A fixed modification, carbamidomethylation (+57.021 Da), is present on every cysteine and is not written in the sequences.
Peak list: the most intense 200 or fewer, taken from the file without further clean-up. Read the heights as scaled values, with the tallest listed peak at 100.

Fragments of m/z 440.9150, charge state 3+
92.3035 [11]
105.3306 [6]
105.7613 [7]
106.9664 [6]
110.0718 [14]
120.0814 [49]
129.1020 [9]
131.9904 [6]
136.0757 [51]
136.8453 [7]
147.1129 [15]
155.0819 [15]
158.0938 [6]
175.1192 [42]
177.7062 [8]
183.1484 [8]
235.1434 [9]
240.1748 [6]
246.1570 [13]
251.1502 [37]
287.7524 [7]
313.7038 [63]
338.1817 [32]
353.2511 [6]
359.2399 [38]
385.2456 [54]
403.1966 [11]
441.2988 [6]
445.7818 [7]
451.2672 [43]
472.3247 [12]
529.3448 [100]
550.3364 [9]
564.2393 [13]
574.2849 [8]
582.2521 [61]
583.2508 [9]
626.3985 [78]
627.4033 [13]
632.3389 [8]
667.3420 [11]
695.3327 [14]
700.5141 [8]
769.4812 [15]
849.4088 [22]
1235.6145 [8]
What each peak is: immonium H at 110.0718; PG internal at 155.0819; y1-17 at 158.0938; y1 at 175.1192; y2 at 246.1570; b2 at 251.1502; y6^2 at 313.7038; y3 at 359.2399; y4 at 472.3247; y5 at 529.3448; b5-18 at 564.2393; b5 at 582.2521; b5 13C at 583.2508; y6 at 626.3985; y6 13C at 627.4033; a6 at 667.3420; b6 at 695.3327; b8 at 849.4088
Top hit: LHTDDLPGILAR
Match confidence: very strong
PTMs: none | Elemental formula: C58H97N17O18 | Monoisotopic mass: 1319.7197 Da | Matched intensity: 57% | Backbone bonds with an ion: 8 of 11 | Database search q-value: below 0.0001 | Protein match: Protoheme IX farnesyltransferase, mitochondrial (Cox10, Q8CFY5) | Residues: 147-158 | Species: Mus musculus | Observed mass: 1319.723 Da | Order not shown by the fragments: L1-H2, T3-D5

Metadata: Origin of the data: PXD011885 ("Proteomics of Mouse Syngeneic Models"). Biological source: Mus musculus. Sample conditions: strain: MC38; tumor type: colorectal cancer; extract: membrane-enriched fraction. Proteolysis: trypsin. MS2 spectra: HCD, acquired on Q Exactive.